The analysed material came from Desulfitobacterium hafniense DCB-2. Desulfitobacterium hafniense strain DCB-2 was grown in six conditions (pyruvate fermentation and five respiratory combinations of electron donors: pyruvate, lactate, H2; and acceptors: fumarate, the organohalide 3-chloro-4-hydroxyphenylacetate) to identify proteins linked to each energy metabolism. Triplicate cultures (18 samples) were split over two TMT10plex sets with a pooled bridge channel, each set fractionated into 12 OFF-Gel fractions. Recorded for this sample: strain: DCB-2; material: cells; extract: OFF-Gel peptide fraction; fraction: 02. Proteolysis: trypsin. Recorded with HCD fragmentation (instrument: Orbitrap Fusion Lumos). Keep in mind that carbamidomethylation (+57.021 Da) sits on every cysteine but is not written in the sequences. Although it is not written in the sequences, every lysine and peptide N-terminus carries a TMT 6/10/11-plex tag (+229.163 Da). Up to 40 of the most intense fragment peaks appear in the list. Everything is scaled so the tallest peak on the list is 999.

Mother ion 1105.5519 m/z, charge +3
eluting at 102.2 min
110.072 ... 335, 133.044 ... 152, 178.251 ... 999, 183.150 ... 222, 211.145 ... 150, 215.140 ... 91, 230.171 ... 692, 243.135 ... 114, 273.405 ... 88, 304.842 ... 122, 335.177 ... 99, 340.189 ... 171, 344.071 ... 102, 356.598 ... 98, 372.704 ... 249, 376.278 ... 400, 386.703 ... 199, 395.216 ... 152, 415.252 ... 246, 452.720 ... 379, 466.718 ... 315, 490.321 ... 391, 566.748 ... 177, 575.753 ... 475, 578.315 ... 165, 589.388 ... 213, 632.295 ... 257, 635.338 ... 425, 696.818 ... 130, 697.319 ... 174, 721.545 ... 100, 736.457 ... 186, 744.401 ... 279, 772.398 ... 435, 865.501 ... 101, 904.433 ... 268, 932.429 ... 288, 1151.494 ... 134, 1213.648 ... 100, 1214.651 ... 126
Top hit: GQYGHCW(+31.99)IEIEPLEQGSGFEFVNK [probable]
Precursor error: +6.6 ppm; Share of listed intensity explained: 74%; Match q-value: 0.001; From protein: Elongation factor G (fusA, B8G1W3); Position in protein: 503-526; Species: Desulfitobacterium hafniense; Neutral mass: 3313.634 Da; Stretches of unproven order: G1-Q2, I10-Q15, G16-F19
Ion assignments: [(110.072, "immonium H"), (133.044, "immonium C(cam)"), (183.150, "int(PL-CO)"), (211.145, "int(PL)"), (215.140, "int(IE-CO)"), (230.171, "tag ion"), (243.135, "int(IE)"), (340.189, "int(IEP)"), (376.278, "y1+"), (386.703, "b5++"), (415.252, "b2+"), (466.718, "b6++"), (490.321, "y2+"), (566.748, "b7-H2O++"), (575.753, "b7++"), (578.315, "b3+"), (589.388, "y3+"), (632.295, "b8++"), (635.338, "b4+"), (696.818, "b9++"), (697.319, "b9++ M+1"), (736.457, "y4+"), (744.401, "a5+"), (772.398, "b5+"), (865.501, "y5+"), (904.433, "a6+"), (932.429, "b6+"), (1213.648, "y9+"), (1214.651, "y9+ M+1")]